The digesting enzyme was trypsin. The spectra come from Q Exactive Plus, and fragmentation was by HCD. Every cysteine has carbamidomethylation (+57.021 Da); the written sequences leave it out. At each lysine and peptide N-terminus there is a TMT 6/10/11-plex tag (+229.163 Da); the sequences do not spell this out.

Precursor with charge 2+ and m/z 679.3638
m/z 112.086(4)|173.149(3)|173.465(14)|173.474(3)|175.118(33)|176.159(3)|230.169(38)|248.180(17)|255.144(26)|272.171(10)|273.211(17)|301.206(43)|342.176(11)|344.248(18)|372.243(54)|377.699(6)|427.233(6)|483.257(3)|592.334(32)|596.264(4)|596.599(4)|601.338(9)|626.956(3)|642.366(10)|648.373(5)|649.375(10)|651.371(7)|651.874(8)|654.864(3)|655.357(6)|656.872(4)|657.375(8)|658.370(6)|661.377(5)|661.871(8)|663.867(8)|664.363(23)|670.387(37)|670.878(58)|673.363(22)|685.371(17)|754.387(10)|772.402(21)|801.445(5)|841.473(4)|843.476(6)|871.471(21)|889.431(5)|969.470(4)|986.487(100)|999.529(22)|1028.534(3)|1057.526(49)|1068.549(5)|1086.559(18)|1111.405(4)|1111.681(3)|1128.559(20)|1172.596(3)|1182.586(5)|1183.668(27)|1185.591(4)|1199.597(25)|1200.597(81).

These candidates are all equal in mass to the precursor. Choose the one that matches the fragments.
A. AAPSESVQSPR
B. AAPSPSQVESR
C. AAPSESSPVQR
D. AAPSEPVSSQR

Answer: A
Matches (b and y ions) = 13 for A, 6 for B, 9 for C and 8 for D.

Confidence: 99%
Fragment ions: [(112.086, "Imm-R-NH3"), (175.118, "y1"), (230.169, "cleaved tag"), (255.144, "y2-NH3"), (272.171, "y2"), (273.211, "a1"), (301.206, "b1"), (342.176, "y3-NH3"), (344.248, "a2"), (372.243, "b2"), (655.357, "y6-H2O"), (657.375, "a5"), (673.363, "y6"), (685.371, "b5"), (754.387, "b6-H2O"), (772.402, "b6"), (843.476, "a7"), (871.471, "b7"), (889.431, "y8"), (969.470, "y9-NH3"), (986.487, "y9"), (999.529, "b8"), (1057.526, "y10"), (1068.549, "b9-H2O"), (1086.559, "b9")]